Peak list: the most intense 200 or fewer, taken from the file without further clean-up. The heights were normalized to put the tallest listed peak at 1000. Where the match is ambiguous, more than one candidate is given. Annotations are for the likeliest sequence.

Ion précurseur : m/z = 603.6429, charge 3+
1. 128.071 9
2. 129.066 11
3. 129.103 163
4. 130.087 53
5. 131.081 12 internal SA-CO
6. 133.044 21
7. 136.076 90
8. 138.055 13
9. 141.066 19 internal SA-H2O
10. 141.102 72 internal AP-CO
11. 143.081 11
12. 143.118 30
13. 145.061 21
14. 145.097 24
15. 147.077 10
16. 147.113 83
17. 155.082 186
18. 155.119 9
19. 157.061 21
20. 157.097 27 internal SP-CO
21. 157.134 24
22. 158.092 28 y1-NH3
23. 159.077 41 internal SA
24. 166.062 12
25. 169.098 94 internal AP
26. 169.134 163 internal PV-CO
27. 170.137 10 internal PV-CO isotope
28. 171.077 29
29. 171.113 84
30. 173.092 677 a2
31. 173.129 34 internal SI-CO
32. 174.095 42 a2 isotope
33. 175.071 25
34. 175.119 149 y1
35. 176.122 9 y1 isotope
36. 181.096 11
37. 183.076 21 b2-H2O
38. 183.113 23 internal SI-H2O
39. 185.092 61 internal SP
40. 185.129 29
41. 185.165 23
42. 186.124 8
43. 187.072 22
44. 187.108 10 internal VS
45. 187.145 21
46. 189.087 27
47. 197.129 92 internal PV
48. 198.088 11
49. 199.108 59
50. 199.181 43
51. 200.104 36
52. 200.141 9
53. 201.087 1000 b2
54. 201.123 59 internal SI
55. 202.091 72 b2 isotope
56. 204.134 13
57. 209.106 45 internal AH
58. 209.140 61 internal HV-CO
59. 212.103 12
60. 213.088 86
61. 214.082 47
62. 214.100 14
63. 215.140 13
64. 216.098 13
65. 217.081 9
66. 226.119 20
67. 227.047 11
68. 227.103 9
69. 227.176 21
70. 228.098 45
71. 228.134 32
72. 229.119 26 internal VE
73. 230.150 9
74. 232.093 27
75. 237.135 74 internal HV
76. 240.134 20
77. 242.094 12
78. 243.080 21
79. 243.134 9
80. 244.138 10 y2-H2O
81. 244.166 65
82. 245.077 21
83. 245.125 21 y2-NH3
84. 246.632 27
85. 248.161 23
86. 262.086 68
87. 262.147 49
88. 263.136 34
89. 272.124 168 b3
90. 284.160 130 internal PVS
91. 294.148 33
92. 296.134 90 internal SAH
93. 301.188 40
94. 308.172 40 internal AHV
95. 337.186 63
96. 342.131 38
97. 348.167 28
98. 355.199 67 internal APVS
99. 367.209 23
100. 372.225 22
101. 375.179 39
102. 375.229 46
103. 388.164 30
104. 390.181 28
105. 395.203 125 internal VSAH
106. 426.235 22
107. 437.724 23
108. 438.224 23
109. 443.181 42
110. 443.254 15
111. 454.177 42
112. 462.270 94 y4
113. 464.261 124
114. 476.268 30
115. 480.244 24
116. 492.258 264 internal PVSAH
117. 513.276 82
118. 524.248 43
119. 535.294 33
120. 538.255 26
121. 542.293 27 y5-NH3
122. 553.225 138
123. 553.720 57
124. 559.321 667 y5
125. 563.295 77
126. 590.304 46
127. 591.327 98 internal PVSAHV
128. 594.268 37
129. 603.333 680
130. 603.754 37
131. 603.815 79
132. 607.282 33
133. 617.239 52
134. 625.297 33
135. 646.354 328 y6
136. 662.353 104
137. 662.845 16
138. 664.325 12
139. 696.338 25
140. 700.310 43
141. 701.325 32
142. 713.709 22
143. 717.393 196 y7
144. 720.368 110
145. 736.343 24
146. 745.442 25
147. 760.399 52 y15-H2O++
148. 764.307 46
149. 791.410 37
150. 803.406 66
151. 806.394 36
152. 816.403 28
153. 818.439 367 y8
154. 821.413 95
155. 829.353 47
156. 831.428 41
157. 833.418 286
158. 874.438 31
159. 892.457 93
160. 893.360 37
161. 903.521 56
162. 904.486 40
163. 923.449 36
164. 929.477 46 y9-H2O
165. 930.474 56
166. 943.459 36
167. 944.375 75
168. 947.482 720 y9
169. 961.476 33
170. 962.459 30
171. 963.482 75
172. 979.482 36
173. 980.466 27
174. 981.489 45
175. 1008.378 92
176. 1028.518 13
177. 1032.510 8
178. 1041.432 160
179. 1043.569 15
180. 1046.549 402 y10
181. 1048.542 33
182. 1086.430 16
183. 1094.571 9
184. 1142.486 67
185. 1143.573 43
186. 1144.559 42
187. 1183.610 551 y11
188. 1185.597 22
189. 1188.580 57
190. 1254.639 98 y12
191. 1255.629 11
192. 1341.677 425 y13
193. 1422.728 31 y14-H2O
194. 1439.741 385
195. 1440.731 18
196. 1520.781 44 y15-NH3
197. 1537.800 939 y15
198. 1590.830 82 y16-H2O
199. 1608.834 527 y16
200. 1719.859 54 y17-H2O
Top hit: AEAPVSAHVETASPSISR
ID confidence: 0.99
Modifications: none
Theoretical neutral mass: 1807.9064 Da
Error: +0.2 ppm
Matched intensity: 58%
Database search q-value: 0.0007
Protein match: Actin cytoskeleton-regulatory complex protein PAN1 (SMACR_05347, A0A8S8ZSI4)
Protein's organism: Sordaria macrospora
Neutral mass: 1807.907 Da

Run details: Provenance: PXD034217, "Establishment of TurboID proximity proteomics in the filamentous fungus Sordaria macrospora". The origin of the sample is Sordaria macrospora. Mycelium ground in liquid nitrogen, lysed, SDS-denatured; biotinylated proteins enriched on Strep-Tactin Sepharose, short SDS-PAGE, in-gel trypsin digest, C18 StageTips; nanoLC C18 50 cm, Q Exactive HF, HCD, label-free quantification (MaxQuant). Conditions of this sample: material: mycelium; medium: Sordaria Westergaard's medium with 50 nM biotin and 40 mg/L arginine; time: 4 days growth; treatment: biotin boost 10 µM, 30 min; extract: biotin affinity purification (Strep-Tactin). The peptides result from digestion with trypsin. Recorded on Q Exactive HF. Fragments with a clear isotope pattern were recalculated as singly charged ions.